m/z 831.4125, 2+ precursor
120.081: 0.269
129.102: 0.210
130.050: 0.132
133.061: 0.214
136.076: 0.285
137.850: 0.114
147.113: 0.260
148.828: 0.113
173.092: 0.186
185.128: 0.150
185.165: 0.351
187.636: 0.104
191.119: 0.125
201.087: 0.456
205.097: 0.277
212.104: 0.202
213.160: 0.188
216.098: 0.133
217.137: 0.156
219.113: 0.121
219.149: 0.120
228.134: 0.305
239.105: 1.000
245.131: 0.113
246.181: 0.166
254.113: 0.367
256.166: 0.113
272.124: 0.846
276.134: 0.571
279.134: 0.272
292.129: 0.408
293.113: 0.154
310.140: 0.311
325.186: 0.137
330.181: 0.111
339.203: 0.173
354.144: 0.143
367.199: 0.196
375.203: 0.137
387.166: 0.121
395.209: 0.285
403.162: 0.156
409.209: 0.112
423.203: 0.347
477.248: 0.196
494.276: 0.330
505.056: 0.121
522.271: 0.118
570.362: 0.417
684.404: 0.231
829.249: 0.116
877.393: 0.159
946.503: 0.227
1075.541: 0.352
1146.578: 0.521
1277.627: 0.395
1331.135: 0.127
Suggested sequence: EAALMAEFDNPNIVK - 99%
Modified residues: none
Calculated monoisotopic mass: 1660.8131 Da
Precursor error: -1.6 ppm
Share of listed intensity explained: 38%
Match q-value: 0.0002
Source protein: Muscle, skeletal receptor tyrosine-protein kinase (MUSK, O15146)
Protein positions: 626-640
Annotation: y1 = 147.11; y2 = 246.18; y5 = 570.36; y6 = 684.40; y8 = 946.50; y9 = 1075.54; y10 = 1146.58; y11 = 1277.63; b2 = 201.09; b3 = 272.12; y1-H2O = 129.10; b3-H2O = 254.11; b4-H2O = 367.20; a2 = 173.09; internal AAL = 256.17; internal PNI = 325.19; immonium F = 120.08

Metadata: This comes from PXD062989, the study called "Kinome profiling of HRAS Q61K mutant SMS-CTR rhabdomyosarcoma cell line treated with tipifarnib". The sample originates from Homo sapiens. The protease used was trypsin. The measurements used Q Exactive HF as the mass spectrometer and HCD for fragmentation.